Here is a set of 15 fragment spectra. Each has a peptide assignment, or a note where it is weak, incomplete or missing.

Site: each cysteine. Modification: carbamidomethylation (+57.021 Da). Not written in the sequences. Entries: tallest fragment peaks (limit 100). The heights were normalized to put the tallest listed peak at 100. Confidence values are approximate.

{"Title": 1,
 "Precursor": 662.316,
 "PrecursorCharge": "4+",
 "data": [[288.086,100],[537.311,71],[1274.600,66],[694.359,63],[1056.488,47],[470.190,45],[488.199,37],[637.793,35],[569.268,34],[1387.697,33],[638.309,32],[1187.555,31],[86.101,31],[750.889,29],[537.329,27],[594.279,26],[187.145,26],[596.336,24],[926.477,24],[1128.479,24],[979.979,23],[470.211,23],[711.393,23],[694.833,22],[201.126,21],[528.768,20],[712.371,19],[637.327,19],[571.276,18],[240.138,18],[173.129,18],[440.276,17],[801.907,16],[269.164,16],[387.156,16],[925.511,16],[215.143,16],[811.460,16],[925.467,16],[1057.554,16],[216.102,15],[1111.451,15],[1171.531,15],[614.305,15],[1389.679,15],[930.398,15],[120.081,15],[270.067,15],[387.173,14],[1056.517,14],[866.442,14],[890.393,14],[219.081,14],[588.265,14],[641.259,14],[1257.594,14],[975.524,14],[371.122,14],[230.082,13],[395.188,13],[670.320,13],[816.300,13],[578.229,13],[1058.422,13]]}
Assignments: 711.393: y_6; 925.467: y_8; 1056.517: y_9; 528.768: y_9(2+); 1187.555: y_10; 594.279: y_10(2+); 1274.600: y_11; 637.793: y_11(2+); 1387.697: y_12; 750.889: y_13(2+); 979.979: y_18(2+); 288.086: b_3; 387.156: b_4; 488.199: b_5; 201.126: y_2-NH3; 694.359: y_6-NH3; 1257.594: y_24-NH3(2+); 270.067: b_3-H2O; 470.190: b_5-H2O; 569.268: b_6-H2O; 670.320: b_7-H2O; 1128.479: b_12-H2O; 187.145: TI-CO internal; 215.143: TI internal; 216.102: TN internal; 219.081: SM internal
Peptide: DGDVTVTNDGATILSMMDVDHQIAK, 90%
Calculated mass: 2645.2313 Da
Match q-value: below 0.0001

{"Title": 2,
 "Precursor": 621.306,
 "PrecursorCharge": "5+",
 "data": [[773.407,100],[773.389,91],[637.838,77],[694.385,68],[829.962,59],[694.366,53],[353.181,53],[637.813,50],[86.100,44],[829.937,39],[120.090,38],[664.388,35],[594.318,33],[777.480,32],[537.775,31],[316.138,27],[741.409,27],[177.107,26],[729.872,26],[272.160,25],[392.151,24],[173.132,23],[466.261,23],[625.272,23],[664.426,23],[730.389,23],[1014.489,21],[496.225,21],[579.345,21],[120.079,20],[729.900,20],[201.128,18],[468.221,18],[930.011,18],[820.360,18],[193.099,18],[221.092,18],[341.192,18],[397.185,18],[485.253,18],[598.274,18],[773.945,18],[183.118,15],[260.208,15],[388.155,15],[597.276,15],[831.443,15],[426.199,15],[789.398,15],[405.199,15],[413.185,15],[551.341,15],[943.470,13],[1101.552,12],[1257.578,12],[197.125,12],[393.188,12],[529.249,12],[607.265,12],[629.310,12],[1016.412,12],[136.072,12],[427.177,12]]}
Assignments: 831.443: y_7; 537.775: y_9(2+); 594.318: y_10(2+); 637.838: y_11(2+); 694.366: y_12(2+); 729.900: y_13(2+); 773.407: y_14(2+); 829.937: y_15(2+); 930.011: y_17(2+); 1101.552: y_20(2+); 496.225: b_5; 625.272: b_6; 1016.412: b_9; 485.253: y_4-NH3; 943.470: y_8-NH3; 529.249: y_9-NH3(2+); 629.310: y_11-NH3(2+); 607.265: b_6-H2O; 177.107: a_2; 597.276: a_6; 392.151: FED internal; 86.100: imm(L/I); 120.079: imm(F)
Peptide: GFGYAEFEDLDSLLSALSLNEESLGNRR, 90%
Calculated mass: 3101.4942 Da
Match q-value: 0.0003

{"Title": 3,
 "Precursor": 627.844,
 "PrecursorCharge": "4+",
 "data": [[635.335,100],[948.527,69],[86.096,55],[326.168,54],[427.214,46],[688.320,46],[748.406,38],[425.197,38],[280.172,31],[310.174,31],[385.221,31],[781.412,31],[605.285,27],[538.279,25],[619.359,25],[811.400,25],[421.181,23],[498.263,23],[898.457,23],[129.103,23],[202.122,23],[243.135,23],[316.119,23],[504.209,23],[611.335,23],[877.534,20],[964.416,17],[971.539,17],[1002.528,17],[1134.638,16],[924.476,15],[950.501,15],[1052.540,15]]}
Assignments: 310.174: y_2; 425.197: y_3; 538.279: y_4; 635.335: y_5; 748.406: y_6; 950.501: b_9; 326.168: PLD internal; 427.214: PSIE internal; 611.335: PSIEAI internal; 86.096: imm(L/I)
Peptide: ISTYSTIAIPSIEAIAELPLDYK, 60% or something unlisted, 40%

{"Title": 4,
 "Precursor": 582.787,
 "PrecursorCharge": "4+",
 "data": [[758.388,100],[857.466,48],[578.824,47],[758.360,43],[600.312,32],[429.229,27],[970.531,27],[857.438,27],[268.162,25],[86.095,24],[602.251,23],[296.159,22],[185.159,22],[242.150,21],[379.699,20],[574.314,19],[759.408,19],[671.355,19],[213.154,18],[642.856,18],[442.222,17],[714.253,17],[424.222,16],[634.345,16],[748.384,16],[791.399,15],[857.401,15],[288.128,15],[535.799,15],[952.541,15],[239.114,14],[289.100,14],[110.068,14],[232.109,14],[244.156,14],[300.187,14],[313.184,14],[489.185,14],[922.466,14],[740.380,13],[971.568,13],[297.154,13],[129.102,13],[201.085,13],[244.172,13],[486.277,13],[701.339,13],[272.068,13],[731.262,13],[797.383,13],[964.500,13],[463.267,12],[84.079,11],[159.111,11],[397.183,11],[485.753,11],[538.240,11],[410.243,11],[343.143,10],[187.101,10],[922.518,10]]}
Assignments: 600.312: y_6; 671.355: y_7; 758.388: y_8; 379.699: y_8(2+); 857.438: y_9; 429.229: y_9(2+); 970.531: y_10; 578.824: y_12(2+); 642.856: y_13(2+); 201.085: b_2; 442.222: b_4; 602.251: b_5; 701.339: b_6; 129.102: y_1-H2O; 740.380: y_8-H2O; 634.345: y_13-NH3(2+); 748.384: y_15-NH3(2+); 296.159: b_3-H2O; 424.222: b_4-H2O; 239.114: HT internal; 242.150: IQ internal; 289.100: QC internal; 397.183: SAHT internal; 86.095: imm(L/I)
Peptide: EAIQCVDNNQSVLVSAHTSAGK, 99%
Calculated mass: 2327.1176 Da
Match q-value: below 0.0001

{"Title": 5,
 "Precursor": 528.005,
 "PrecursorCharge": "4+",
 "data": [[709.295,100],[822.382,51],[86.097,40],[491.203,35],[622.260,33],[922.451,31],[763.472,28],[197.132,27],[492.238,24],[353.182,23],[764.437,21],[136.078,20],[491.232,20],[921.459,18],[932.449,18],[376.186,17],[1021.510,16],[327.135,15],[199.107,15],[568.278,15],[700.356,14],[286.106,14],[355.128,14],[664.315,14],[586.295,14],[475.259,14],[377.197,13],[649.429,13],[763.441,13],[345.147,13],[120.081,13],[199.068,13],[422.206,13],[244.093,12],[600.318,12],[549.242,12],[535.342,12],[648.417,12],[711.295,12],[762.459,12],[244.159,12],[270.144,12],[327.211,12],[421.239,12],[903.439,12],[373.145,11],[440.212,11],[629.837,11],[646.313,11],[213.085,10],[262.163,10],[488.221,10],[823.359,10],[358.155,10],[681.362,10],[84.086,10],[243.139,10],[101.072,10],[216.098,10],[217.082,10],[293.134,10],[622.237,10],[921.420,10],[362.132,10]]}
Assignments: 491.232: y_4; 622.260: y_5; 709.295: y_6; 822.382: y_7; 921.459: y_8; 243.139: b_2; 586.295: b_5; 903.439: y_8-H2O; 353.182: b_3-H2O; 440.212: b_4-H2O; 568.278: b_5-H2O; 681.362: b_6-H2O; 86.097: imm(L/I); 101.072: imm(Q)
Peptide: ELQSQISDTSVVLSMDNSR, 90%
Calculated mass: 2108.0056 Da
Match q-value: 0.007

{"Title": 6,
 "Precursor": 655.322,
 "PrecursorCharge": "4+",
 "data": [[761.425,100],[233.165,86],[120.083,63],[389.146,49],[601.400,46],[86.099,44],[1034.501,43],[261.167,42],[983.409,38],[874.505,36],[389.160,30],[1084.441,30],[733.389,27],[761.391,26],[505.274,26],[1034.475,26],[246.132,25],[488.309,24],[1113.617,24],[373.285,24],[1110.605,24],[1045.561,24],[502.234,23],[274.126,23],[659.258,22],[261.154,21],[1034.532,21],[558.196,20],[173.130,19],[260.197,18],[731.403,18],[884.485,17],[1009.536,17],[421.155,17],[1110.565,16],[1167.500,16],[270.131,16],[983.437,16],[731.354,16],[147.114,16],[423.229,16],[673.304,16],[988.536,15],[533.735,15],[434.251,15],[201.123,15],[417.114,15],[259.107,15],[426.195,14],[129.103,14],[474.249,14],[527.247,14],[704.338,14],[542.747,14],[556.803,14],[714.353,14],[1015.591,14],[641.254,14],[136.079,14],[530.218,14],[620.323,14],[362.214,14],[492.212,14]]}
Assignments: 147.114: y_1; 260.197: y_2; 373.285: y_3; 488.309: y_4; 601.400: y_5; 761.425: y_6; 874.505: y_7; 988.536: y_8; 1045.561: y_9; 362.214: b_3; 129.103: y_1-H2O; 233.165: a_2; 421.155: PCY internal; 502.234: ICLD internal; 527.247: PNVDT internal; 86.099: imm(L/I); 120.083: imm(F)
Peptide: FLTPCYHPNVDTQGNICLDILK, 90%
Calculated mass: 2617.2669 Da
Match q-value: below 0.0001

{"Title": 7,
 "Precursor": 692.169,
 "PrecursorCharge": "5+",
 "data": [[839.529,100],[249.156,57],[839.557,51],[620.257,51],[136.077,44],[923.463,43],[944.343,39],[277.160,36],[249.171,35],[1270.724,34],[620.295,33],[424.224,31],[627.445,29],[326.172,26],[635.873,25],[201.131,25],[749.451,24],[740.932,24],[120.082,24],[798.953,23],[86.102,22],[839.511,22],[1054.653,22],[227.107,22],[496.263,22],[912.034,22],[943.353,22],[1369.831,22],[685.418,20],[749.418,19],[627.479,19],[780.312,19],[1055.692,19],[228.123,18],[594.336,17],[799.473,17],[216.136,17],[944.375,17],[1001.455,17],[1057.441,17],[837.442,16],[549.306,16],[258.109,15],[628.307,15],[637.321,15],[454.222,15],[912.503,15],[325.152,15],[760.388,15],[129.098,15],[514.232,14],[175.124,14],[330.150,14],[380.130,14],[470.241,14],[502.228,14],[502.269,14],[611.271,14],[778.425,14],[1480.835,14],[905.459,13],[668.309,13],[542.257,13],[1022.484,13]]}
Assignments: 627.445: y_5; 839.529: y_7; 1054.653: y_9; 1270.724: y_11; 635.873: y_11(2+); 1369.831: y_12; 685.418: y_12(2+); 912.034: y_16(2+); 277.160: b_2; 424.224: b_3; 594.336: b_5; 923.463: b_9; 249.171: y_4-NH3(2+); 1480.835: y_13-NH3; 740.932: y_13-NH3(2+); 905.459: b_9-H2O; 249.156: a_2; 216.136: SK internal; 326.172: PEV internal; 120.082: imm(F); 136.077: imm(Y)
Peptide: YLFAVTGNGLANQGNNPEVQVDTSKPDILILR, 90%
Calculated mass: 3455.8049 Da
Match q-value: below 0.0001

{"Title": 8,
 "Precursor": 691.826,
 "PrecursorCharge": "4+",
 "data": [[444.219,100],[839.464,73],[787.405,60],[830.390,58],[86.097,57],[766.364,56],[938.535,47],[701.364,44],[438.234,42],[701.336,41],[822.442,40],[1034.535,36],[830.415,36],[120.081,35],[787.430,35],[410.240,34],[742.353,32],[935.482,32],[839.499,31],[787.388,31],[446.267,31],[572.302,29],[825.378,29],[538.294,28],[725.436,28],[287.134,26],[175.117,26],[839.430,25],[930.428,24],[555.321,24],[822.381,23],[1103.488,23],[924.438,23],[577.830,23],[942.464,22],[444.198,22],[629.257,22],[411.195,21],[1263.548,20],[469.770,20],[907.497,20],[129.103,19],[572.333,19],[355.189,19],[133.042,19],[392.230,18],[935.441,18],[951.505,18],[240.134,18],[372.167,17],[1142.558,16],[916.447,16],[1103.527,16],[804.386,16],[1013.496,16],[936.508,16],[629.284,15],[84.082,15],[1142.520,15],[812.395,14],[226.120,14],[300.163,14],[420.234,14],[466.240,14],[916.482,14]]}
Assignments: 787.405: y_7; 916.447: y_8; 372.167: b_3; 629.257: b_5; 742.353: b_6; 942.464: b_8; 1013.496: b_9; 1142.558: b_10; 129.103: y_1-H2O; 825.378: b_7-H2O; 924.438: b_8-H2O; 86.097: imm(L/I); 120.081: imm(F); 133.042: imm(C(cam))
Peptide: AYHEQLTVAEITNACFEPANQMVK, 90%
Calculated mass: 2763.2996 Da
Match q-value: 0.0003

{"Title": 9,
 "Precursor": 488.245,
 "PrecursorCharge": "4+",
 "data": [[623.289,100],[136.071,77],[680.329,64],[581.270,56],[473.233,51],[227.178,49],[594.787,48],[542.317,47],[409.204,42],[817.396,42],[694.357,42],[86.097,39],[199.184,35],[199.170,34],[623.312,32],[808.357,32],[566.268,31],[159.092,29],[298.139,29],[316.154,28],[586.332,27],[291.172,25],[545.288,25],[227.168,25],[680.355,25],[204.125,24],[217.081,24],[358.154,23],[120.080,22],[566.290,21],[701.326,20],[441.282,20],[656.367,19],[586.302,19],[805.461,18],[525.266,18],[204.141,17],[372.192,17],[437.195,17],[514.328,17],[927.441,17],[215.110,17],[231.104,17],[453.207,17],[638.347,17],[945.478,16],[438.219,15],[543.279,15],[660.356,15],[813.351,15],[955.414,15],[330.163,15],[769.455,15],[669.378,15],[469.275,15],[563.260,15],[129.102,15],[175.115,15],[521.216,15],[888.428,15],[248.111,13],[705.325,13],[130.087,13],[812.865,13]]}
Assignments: 291.172: y_3; 566.290: y_6; 623.312: y_7; 680.329: y_8; 817.396: y_9; 409.204: y_9(2+); 888.428: y_10; 473.233: y_11(2+); 566.268: y_12(2+); 594.787: y_13(2+); 623.289: y_14(2+); 812.865: y_17(2+); 227.178: b_2; 542.317: b_5; 129.102: y_1-H2O; 130.087: y_1-NH3; 927.441: y_11-H2O; 199.184: a_2; 217.081: DT internal; 358.154: GGWG internal; 86.097: imm(L/I); 120.080: imm(F); 159.092: imm(W)
Peptide: IIVDTYGGWGAHGGGAFSGK, 99%
Calculated mass: 1948.9432 Da
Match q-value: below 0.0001

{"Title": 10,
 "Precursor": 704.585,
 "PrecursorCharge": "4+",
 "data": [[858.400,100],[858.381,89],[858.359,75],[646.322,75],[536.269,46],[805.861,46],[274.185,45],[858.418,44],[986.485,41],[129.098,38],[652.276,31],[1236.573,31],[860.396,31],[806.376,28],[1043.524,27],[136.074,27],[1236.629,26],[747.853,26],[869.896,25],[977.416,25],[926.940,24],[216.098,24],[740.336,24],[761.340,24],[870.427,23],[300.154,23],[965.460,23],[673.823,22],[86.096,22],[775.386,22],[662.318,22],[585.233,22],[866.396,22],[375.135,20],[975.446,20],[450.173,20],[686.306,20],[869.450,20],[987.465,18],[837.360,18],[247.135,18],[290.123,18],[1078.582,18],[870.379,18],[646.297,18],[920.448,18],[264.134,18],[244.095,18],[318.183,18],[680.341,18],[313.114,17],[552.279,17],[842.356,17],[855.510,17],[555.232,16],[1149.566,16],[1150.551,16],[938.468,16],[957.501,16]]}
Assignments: 274.185: y_2; 646.322: y_5; 761.340: y_6; 858.400: y_7; 986.485: y_8; 1149.566: y_9; 1236.573: y_10; 740.336: y_12(2+); 805.861: y_13(2+); 869.896: y_14(2+); 673.823: y_11-H2O(2+); 375.135: QMD internal; 86.096: imm(L/I); 136.074: imm(Y)
Peptide: KKNGNYCVLQMDQSYKPDENEVR, 90%
Calculated mass: 2814.3065 Da
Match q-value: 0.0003

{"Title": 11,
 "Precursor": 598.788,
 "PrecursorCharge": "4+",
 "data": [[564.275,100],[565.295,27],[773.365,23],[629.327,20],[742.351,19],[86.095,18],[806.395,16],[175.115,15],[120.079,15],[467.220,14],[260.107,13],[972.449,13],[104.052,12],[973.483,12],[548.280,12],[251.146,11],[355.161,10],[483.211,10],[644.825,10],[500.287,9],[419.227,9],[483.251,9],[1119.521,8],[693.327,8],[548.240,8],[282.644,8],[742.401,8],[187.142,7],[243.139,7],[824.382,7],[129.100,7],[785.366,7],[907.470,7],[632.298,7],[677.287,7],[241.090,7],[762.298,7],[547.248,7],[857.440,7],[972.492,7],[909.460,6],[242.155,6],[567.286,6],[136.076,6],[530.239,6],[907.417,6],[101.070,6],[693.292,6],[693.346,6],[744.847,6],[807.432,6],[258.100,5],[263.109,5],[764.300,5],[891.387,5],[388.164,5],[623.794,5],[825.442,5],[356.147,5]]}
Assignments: 467.220: y_3; 564.275: y_4; 282.644: y_4(2+); 693.327: y_5; 806.395: y_6; 260.107: b_2; 388.164: b_3; 762.298: b_6; 547.248: y_4-NH3; 785.366: b_13-NH3(2+); 355.161: PQE internal; 86.095: imm(L/I); 101.070: imm(Q); 104.052: imm(M); 136.076: imm(Y)
Peptide: MQQENMKPQEQLTLEPYER, 90%
Calculated mass: 2391.1199 Da
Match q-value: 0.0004

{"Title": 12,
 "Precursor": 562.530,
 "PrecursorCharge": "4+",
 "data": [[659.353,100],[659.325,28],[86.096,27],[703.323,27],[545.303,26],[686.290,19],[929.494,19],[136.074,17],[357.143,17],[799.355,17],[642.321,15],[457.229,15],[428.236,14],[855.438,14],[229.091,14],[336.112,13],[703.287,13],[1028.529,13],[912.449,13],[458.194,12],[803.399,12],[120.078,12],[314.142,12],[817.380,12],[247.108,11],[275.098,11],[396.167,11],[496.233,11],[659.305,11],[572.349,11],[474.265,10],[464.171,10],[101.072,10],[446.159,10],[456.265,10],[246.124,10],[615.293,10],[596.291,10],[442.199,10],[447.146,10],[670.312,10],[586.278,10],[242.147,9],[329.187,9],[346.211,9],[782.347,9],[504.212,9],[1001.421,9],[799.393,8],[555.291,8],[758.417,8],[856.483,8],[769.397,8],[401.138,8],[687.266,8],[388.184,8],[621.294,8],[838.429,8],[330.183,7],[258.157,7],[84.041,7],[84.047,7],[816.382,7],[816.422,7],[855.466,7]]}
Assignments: 346.211: y_3; 474.265: y_4; 545.303: y_5; 659.353: y_6; 330.183: y_6(2+); 758.417: y_7; 855.466: y_8; 428.236: y_8(2+); 229.091: b_2; 504.212: b_4; 703.323: b_6; 929.494: b_8; 329.187: y_3-NH3; 642.321: y_6-NH3; 838.429: y_8-NH3; 686.290: b_6-NH3; 912.449: b_8-NH3; 86.096: imm(L/I); 101.072: imm(Q); 120.078: imm(F); 136.074: imm(Y)
Peptide: NNQFQALLQYGDPVNAQQAK, 99%
Calculated mass: 2246.1080 Da
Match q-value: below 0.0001

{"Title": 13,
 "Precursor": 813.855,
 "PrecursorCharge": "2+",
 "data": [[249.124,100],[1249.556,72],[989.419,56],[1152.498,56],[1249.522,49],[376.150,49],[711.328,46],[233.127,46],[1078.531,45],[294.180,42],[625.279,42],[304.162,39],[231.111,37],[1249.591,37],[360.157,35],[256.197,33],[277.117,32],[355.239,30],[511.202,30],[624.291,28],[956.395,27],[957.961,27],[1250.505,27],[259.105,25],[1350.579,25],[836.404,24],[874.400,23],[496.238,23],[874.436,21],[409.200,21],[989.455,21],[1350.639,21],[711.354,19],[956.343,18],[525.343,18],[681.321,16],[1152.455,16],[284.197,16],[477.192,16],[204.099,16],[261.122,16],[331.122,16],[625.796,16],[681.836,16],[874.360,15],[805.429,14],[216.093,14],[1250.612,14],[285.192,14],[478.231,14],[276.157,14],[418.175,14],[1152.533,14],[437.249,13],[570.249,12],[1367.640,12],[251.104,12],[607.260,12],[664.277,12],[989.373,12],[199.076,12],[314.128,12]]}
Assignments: 294.180: y_2; 496.238: y_4; 624.291: y_5; 711.328: y_6; 874.400: y_7; 989.419: y_8; 1249.522: y_10; 1350.579: y_11; 277.117: b_2; 478.231: y_4-H2O; 259.105: b_2-H2O; 360.157: b_3-H2O; 249.124: a_2; 331.122: QSD internal; 376.150: PYD internal
Peptide: EFTPYDYSQSDFK, 99%
Calculated mass: 1625.6886 Da
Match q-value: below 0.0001

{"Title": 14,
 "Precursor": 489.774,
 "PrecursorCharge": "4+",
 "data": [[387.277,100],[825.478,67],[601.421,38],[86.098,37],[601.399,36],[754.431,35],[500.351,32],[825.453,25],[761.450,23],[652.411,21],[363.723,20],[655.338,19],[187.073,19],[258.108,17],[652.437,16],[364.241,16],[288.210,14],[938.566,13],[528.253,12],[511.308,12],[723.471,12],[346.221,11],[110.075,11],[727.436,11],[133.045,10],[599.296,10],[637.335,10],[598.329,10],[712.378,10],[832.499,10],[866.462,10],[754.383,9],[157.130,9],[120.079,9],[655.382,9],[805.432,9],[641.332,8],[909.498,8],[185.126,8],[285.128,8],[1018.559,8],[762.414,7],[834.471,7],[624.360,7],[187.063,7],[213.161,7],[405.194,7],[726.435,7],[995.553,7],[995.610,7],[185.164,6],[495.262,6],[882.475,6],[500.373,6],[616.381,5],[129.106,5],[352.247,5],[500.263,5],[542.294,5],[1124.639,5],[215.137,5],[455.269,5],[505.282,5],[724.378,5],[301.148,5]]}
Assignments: 387.277: y_3; 500.351: y_4; 601.399: y_5; 364.241: b_3; 511.308: b_4; 598.329: b_5; 754.431: b_7; 825.453: b_8; 995.553: b_10; 346.221: b_3-H2O; 637.335: b_6-H2O; 882.475: b_17-H2O(2+); 258.108: GEA internal; 86.098: imm(L/I); 120.079: imm(F)
Peptide: LIHFSGVALGEACTIVLR, 99%
Calculated mass: 1955.0663 Da
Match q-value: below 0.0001

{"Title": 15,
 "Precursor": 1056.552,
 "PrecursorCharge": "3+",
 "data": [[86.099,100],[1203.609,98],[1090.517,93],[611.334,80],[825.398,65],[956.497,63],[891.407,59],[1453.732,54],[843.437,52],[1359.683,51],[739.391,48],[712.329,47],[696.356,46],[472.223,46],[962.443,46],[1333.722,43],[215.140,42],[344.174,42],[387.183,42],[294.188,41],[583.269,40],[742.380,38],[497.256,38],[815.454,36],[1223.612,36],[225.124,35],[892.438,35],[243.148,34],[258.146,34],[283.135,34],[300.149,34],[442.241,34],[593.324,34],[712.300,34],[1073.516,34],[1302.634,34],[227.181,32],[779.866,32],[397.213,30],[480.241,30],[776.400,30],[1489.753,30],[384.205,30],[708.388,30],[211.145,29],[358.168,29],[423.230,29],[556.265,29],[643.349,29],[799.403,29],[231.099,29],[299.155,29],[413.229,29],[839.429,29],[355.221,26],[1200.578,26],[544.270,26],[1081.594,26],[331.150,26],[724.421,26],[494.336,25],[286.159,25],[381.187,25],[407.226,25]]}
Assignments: 776.400: y_6; 891.407: y_7; 962.443: y_8; 1090.517: y_9; 1203.609: y_10; 1359.683: y_12; 300.149: b_3; 387.183: b_4; 956.497: b_9; 1453.732: b_14; 258.146: y_2-H2O; 225.124: b_2-H2O; 583.269: b_6-H2O; 712.329: b_7-H2O; 825.398: b_8-H2O; 215.140: a_2
Peptide: ELGSVDEILGPLTEILEGVLQADQQLMEK, 90%
Calculated mass: 3166.6319 Da
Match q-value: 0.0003

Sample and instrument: Sample from Homo sapiens. Shotgun proteome profiling of a human induced pluripotent stem cell line using a long monolithic silica C18 column without prefractionation. Replicate injections were measured to build a protein database; no experimental comparison is designed. Tryptic peptides from 4 µg cell lysate, injected onto 2 m monolithic silica C18 capillary column (100 µm i.d.), 8 h gradient at 500 nL/min, TripleTOF 5600. Enzymatic digestion was performed using trypsin. These spectra were measured on TripleTOF 5600.